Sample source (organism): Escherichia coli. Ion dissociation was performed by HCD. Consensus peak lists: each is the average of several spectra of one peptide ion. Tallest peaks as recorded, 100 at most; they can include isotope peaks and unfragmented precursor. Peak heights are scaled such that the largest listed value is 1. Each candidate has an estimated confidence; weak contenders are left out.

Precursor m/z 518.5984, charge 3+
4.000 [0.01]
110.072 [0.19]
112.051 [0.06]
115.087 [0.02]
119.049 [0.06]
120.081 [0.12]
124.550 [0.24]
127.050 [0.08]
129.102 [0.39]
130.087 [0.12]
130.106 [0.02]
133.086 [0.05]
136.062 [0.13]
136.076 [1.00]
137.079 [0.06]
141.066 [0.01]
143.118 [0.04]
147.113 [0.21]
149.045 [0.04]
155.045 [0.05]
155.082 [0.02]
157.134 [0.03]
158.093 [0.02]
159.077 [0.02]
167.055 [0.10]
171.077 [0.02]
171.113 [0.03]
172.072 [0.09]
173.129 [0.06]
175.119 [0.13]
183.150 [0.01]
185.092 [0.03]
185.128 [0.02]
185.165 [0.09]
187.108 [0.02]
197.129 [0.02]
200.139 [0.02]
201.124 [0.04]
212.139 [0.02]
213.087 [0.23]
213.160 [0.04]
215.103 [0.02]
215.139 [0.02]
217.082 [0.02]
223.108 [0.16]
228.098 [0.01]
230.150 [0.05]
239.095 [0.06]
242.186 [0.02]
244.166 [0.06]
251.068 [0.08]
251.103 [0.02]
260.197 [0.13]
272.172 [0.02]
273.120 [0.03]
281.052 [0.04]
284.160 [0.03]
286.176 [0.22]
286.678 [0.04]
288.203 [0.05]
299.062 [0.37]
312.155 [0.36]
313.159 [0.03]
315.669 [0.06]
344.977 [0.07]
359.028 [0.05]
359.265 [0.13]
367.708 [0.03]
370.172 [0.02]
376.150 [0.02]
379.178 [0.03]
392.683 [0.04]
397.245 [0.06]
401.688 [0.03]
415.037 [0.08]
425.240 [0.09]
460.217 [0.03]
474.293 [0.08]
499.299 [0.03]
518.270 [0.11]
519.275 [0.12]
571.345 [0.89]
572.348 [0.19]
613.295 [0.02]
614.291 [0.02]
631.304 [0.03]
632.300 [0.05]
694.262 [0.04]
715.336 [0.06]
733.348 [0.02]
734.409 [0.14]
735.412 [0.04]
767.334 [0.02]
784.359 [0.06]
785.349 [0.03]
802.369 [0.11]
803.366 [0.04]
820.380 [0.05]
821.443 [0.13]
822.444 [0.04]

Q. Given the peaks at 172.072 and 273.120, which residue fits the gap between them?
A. The step is 101.048; threonine (T) has residue mass 101.048 and matches it.

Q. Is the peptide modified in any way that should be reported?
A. No, there is none to report.

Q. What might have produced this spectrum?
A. GNTKSSGTSYPDVLK
Confidence: near certain, 99%
Alternatives: -

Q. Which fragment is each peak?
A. 136.076 imm(Y), 571.345 y5, 129.102 y1-H2O, 312.155 internal PDV, 213.087 internal PD, 286.176 y5(2+), 147.113 y1, 572.348 y5 isotope, 223.108 internal SY-CO, 734.409 y6, 260.197 y2, 821.443 y7, 359.265 y3, 130.087 y1-NH3, 802.369 b9-H2O, 425.240 internal PDVL, 185.165 internal VL-CO, 172.072 b2, 474.293 y4, 715.336 b8-H2O, 137.079 imm(Y) isotope, 820.380 b9, 155.045 b2-NH3, 230.150 internal TK, 632.300 b7, 286.678 y5(2+) isotope, 213.160 internal VL, 822.444 y7 isotope, 735.412 y6 isotope, 803.366 b9-H2O isotope, 313.159 internal PDV isotope, 401.688 b9-H2O(2+), 185.092 internal PD-CO, 367.708 y6(2+), 273.120 b3, 251.103 internal SY, 215.103 internal DV, 614.291 b7-H2O, 733.348 b8, 212.139 internal TK-H2O, 130.106 y1-H2O isotope, 242.186 y2-H2O, 376.150 internal YPD, 159.077 internal GT, 187.108 internal DV-CO, 141.066 internal GT-H2O

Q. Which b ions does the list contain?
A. b2, b3, b7, b8 and b9.

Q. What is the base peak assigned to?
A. Ion imm(Y) is the peak at m/z 136.076: the immonium ion of tyrosine.